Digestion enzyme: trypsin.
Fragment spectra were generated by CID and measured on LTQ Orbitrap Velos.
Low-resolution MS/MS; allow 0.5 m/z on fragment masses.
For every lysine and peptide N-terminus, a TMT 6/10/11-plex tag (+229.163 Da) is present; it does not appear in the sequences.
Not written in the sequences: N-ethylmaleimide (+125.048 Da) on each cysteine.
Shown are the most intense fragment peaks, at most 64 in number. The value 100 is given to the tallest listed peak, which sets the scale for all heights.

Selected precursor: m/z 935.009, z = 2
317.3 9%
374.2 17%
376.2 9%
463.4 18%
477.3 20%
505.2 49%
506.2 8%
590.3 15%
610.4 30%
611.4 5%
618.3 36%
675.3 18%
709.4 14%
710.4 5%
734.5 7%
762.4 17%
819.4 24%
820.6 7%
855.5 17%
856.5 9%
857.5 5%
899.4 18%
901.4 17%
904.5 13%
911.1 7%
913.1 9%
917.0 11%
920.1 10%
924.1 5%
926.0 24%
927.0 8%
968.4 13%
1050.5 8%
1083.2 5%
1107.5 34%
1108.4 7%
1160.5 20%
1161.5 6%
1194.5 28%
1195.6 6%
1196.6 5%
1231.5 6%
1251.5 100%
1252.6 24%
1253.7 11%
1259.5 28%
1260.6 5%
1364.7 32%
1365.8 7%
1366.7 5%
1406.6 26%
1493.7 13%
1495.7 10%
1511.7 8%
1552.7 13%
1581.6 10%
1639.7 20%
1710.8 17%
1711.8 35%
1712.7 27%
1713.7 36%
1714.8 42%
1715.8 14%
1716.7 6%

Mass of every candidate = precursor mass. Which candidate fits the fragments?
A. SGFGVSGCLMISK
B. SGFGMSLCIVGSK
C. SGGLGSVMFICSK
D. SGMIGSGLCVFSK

Answer: D (SGMIGSGLCVFSK). Matches among the b and y ions: 10 for A, 11 for B, 8 for C and 22 for D.

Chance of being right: 99%
Matched peaks:
m/z 317.3: b1
m/z 374.2: b2
m/z 376.2: y1
m/z 463.4: y2
m/z 477.3: a3
m/z 505.2: b3
m/z 506.2: b3 M+1
m/z 590.3: a4
m/z 610.4: y3
m/z 611.4: y3 M+1
m/z 618.3: b4
m/z 675.3: b5
m/z 709.4: y4
m/z 710.4: y4 M+1
m/z 734.5: a6
m/z 762.4: b6
m/z 819.4: b7
m/z 820.6: b7 M+1
m/z 904.5: a8
m/z 926.0: p-H2O++
m/z 1050.5: y6
m/z 1107.5: y7
m/z 1108.4: y7 M+1
m/z 1160.5: b9
m/z 1161.5: b9 M+1
m/z 1194.5: y8
m/z 1195.6: y8 M+1
m/z 1231.5: a10
m/z 1251.5: y9
m/z 1252.6: y9 M+1
m/z 1259.5: b10
m/z 1260.6: b10 M+1
m/z 1364.7: y10
m/z 1365.8: y10 M+1
m/z 1406.6: b11
m/z 1493.7: b12
m/z 1495.7: y11
m/z 1552.7: y12